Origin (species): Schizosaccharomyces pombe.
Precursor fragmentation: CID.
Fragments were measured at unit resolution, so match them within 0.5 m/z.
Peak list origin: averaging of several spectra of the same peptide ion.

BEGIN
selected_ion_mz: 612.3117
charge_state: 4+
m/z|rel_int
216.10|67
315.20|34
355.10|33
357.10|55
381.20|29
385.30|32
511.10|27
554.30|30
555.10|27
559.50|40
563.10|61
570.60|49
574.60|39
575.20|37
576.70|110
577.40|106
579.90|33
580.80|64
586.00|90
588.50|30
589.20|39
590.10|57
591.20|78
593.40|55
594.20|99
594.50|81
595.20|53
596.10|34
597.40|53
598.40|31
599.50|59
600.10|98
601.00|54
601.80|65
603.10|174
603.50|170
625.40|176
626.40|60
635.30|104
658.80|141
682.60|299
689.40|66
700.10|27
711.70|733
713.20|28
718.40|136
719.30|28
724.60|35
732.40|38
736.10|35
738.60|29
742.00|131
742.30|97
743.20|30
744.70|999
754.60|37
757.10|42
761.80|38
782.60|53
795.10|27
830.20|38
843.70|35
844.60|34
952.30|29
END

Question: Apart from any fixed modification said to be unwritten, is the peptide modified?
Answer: No, nothing to report.

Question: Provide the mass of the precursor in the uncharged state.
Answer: By the relation M = (m/z − 1.00728) × 4, M is 2445.218 Da.

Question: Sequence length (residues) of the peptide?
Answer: 23 amino acid residues.

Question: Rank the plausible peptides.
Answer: TNVSAAYEKPAELSSSSVPFPHK - confident, 99%

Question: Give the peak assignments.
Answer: y21 3+ 744.70, y20 3+ 711.70, y19 3+ 682.60, y5 625.40, y18 3+ 658.80, y14 2+ 742.00, y17 3+ 635.30, b2 216.10, y5 iso1 626.40, y11 2+ 593.40, b3 315.20, y3 381.20

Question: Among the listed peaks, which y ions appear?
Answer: y3, y5, y11, y14, y17, y18, y19, y20 and y21.

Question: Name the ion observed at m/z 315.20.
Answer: m/z 315.20 corresponds to b3, i.e. the first 3 residues (TNV), charge 1+.

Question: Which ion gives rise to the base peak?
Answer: m/z: 744.70 | Ion: y21 3+ | Description: the last 21 residues (VSAAYEKPAELSSSSVPFPHK), charge 3+